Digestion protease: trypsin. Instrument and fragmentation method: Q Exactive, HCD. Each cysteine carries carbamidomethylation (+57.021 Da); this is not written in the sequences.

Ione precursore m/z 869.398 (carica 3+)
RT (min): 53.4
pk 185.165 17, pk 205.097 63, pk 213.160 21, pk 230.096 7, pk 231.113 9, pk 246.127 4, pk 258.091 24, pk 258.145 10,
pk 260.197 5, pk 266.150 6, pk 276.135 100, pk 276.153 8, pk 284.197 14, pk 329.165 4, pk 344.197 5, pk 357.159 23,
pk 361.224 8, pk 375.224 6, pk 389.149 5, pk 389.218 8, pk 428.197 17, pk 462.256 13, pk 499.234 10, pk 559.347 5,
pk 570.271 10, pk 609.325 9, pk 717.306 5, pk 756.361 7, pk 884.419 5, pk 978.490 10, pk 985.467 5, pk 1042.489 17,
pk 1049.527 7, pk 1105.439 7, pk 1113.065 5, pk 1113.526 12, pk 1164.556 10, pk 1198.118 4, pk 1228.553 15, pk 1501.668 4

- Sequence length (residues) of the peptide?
  The peptide is 24 residues long.

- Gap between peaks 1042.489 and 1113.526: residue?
  The observed gap, 71.037, agrees with the residue mass of alanine (A), 71.037.

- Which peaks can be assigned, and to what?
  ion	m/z
b2	205.097
PC-CO internal	230.096
PC internal	258.091
y2-H2O	258.145
b3	276.135
y2	276.153
PCV internal	357.159
a4	361.224
y3	375.224
CLD internal	389.149
b4	389.218
PCVA internal	428.197
y4	462.256
PCVAA internal	499.234
PCVAAA internal	570.271
y5	609.325
y6	756.361
y7	884.419
y9-CH4SO	978.490
y8	985.467
y9	1042.489
y10-CH4SO	1049.527
y10	1113.526
y11-CH4SO	1164.556
y11	1228.553
y13	1501.668

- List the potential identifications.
  GFALPCVAAAM[Oxidation]CLDAGTQM[Oxidation]FSVEK
How sure: almost certain, 99%
Alternative assignments: -

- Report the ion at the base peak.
  mz=276.135; ion=b3; description=the first 3 residues (GFA), charge 1+